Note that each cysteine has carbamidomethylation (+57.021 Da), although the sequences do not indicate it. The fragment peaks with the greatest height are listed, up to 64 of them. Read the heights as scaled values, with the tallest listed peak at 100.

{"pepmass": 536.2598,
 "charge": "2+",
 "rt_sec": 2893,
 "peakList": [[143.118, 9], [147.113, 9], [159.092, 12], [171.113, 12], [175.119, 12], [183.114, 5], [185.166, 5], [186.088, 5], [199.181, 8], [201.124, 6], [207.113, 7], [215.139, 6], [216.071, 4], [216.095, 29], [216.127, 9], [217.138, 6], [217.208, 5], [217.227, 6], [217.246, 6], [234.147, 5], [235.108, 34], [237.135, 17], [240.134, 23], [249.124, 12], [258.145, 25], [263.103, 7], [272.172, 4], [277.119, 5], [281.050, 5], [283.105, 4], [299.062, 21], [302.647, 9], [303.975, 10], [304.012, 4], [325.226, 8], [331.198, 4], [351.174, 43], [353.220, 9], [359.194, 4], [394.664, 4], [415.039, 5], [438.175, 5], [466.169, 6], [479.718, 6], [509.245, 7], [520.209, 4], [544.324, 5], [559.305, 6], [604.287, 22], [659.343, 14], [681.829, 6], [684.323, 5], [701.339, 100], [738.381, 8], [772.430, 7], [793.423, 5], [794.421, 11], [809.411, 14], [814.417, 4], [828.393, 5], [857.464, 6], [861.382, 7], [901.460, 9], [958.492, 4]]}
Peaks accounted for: 147.113 = y1; 234.147 = y2; 738.381 = y6; 809.411 = y7; 263.103 = b2; 235.108 = a2
Candidates, best first:
- DFANNYLSK [strong, 90%]
Modifications: none; Elemental formula: C48H70N12O16; Theoretical neutral mass: 1070.5033 Da; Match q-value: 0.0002; Species: Bos taurus
Probably co-isolated: GLSLPPACTR, 2+, precursor 536.28. Ions: 171.113 = b2; 175.119 = y1; 258.145 = b3; 604.287 = y5; 701.339 = y6; 901.460 = y8

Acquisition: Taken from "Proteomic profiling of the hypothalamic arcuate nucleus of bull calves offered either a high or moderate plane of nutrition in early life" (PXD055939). Species sampled: Bos taurus. Experimental condition: material: hypothalamic arcuate nucleus. Proteolysis: trypsin. Spectra from Q Exactive HF, fragmentation method HCD.